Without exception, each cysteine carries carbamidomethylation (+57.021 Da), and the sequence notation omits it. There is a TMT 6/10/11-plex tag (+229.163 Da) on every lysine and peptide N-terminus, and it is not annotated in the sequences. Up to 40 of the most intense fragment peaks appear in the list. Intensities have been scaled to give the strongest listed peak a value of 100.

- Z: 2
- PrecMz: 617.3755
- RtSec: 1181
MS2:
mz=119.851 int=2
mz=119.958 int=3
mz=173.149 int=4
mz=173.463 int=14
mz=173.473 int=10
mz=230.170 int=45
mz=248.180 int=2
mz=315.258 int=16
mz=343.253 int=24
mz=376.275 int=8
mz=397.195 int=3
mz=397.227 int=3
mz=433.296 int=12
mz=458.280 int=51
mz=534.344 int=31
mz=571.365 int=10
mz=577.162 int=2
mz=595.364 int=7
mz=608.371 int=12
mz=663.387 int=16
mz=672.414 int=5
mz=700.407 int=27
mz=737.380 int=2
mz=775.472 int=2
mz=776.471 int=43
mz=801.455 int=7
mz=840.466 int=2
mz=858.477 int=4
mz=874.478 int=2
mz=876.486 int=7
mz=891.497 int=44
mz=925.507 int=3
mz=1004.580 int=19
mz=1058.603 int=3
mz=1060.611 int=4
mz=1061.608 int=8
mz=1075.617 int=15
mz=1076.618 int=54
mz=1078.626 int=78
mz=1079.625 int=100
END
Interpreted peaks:
m/z 230.170: cleaved tag
m/z 315.258: a1
m/z 343.253: b1
m/z 376.275: y1
m/z 433.296: y2
m/z 458.280: b2
m/z 534.344: y3
m/z 571.365: b3
m/z 608.371: prec-H2O²⁺
m/z 663.387: y4
m/z 672.414: a4
m/z 700.407: b4
m/z 776.471: y5
m/z 801.455: b5
m/z 840.466: b6-H2O
m/z 858.477: b6
m/z 874.478: y6-NH3
m/z 891.497: y6
Best candidate: IDLETGK
Reliability: confident, 99%
Modifications: only the fixed ones | Calculated mass: 1232.7382 Da | Mass error: -1.4 ppm | Bond coverage: 6 of 6 | Protein match: 40S ribosomal protein S4 (CTHT_0012920, G0S1A6) | Position in protein: 162-168 | Species: Chaetomium thermophilum | Measured neutral mass: 1232.736 Da | Order not shown by the fragments: none

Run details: Origin (species): Thermochaetoides thermophila. Sample details: strain: CGMCC 3.17990; material: mycelium; medium: CCM medium; time: 3 days growth; temperature: 30, 50 and 55 °C mixed in one TMT set; fraction: 15. The peptides result from digestion with trypsin. Acquired on Q Exactive Plus with HCD.